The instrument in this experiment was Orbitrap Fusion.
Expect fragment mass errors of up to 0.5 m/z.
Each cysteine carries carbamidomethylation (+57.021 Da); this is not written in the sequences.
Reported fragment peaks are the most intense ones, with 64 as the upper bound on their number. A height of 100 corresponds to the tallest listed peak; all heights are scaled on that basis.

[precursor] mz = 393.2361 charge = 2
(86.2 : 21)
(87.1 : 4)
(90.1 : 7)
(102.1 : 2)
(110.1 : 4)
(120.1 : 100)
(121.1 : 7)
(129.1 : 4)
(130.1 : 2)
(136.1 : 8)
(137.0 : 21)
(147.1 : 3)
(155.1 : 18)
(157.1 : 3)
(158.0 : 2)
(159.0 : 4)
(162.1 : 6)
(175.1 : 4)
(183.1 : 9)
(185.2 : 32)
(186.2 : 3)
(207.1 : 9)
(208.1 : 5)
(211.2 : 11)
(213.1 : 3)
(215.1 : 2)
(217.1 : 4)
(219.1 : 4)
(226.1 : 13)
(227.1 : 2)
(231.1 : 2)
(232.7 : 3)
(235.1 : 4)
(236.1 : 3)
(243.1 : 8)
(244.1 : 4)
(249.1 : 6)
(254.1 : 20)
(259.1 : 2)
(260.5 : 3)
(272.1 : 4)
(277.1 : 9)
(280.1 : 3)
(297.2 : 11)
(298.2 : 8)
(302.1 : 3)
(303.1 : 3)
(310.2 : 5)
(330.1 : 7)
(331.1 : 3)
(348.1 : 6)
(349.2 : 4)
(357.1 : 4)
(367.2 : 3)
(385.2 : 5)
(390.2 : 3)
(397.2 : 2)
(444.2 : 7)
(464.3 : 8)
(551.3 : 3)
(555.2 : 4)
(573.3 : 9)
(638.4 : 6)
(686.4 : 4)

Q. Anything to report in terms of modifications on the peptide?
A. Yes, the peptide has a heavy SILAC label on K7.

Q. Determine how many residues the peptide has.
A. The peptide is 7 residues long.

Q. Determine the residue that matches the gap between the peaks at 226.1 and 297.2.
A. The residue matching the gap of 71.1 is alanine (A), residue mass 71.0.

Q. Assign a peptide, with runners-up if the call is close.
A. VIEFAAK(+8) (99%)

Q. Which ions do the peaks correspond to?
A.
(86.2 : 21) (imm. L/I)
(87.1 : 4) (unassigned)
(90.1 : 7) (unassigned)
(102.1 : 2) (unassigned)
(110.1 : 4) (unassigned)
(120.1 : 100) (imm. F)
(121.1 : 7) (unassigned)
(129.1 : 4) (unassigned)
(130.1 : 2) (unassigned)
(136.1 : 8) (unassigned)
(137.0 : 21) (y1-H2O+)
(147.1 : 3) (unassigned)
(155.1 : 18) (y1+)
(157.1 : 3) (unassigned)
(158.0 : 2) (unassigned)
(159.0 : 4) (unassigned)
(162.1 : 6) (unassigned)
(175.1 : 4) (unassigned)
(183.1 : 9) (unassigned)
(185.2 : 32) (a2+)
(186.2 : 3) (unassigned)
(207.1 : 9) (unassigned)
(208.1 : 5) (unassigned)
(211.2 : 11) (unassigned)
(213.1 : 3) (b2+)
(215.1 : 2) (unassigned)
(217.1 : 4) (unassigned)
(219.1 : 4) (unassigned)
(226.1 : 13) (y2+)
(227.1 : 2) (unassigned)
(231.1 : 2) (unassigned)
(232.7 : 3) (unassigned)
(235.1 : 4) (unassigned)
(236.1 : 3) (unassigned)
(243.1 : 8) (unassigned)
(244.1 : 4) (unassigned)
(249.1 : 6) (unassigned)
(254.1 : 20) (unassigned)
(259.1 : 2) (unassigned)
(260.5 : 3) (unassigned)
(272.1 : 4) (unassigned)
(277.1 : 9) (unassigned)
(280.1 : 3) (y3-NH3+)
(297.2 : 11) (y3+)
(298.2 : 8) (unassigned)
(302.1 : 3) (unassigned)
(303.1 : 3) (unassigned)
(310.2 : 5) (unassigned)
(330.1 : 7) (unassigned)
(331.1 : 3) (unassigned)
(348.1 : 6) (unassigned)
(349.2 : 4) (unassigned)
(357.1 : 4) (unassigned)
(367.2 : 3) (unassigned)
(385.2 : 5) (unassigned)
(390.2 : 3) (unassigned)
(397.2 : 2) (unassigned)
(444.2 : 7) (y4+)
(464.3 : 8) (unassigned)
(551.3 : 3) (unassigned)
(555.2 : 4) (y5-H2O+)
(573.3 : 9) (y5+)
(638.4 : 6) (unassigned)
(686.4 : 4) (y6+)

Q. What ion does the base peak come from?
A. The peak at m/z 120.1 comes from imm. F, that is, the immonium ion of phenylalanine.

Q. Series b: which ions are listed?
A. b2.

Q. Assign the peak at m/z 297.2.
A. m/z 297.2 is identified as y3+, representing the last 3 residues (AAK), charge 1+.